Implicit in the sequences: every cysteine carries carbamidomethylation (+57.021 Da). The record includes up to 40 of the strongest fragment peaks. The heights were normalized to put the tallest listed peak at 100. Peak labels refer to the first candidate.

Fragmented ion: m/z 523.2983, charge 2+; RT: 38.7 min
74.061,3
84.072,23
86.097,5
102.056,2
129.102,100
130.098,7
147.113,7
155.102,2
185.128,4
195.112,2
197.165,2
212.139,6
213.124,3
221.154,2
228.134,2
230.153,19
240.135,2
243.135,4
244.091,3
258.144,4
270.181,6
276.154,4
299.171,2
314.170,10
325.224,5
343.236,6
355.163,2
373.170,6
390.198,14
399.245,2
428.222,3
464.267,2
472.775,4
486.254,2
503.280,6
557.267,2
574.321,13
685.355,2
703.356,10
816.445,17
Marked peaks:
y(1)-18	129.102
b(2)	230.153
y(7)	816.445
y(3)	390.198
y(5)	574.321
internal LEA	314.170
y(6)	703.356
y(1)	147.113
y(3)-17	373.170
y(4)	503.280
b(3)	343.236
b(2)-18	212.139
b(3)-18	325.224
imm. L/I	86.097
y(4)-18^2	243.135
internal AL	185.128
y(8)^2	472.775
y(2)-18	258.144
y(2)	276.154
a(1)	74.061
b(2)-17	213.124
internal NE	244.091
internal ALN	299.171
internal LN	228.134
y(6)-18	685.355
y(4)-17	486.254
imm. E	102.056
y(8)-17^2	464.267
Candidates:
#1 TKLEALNEK - 99%
Calculated monoisotopic mass: 1044.5815 Da | Intensity explained: 82% | Backbone bonds with an ion: 8 of 8 | Protein: Chaperone protein DnaK (dnaK, P95829) | Location: 556-564 | Organism: Streptococcus pneumoniae

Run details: The study covers Streptococcus pneumoniae TIGR4 and Streptococcus pneumoniae D39. Proteins were digested with trypsin. Spectra from Q Exactive HF.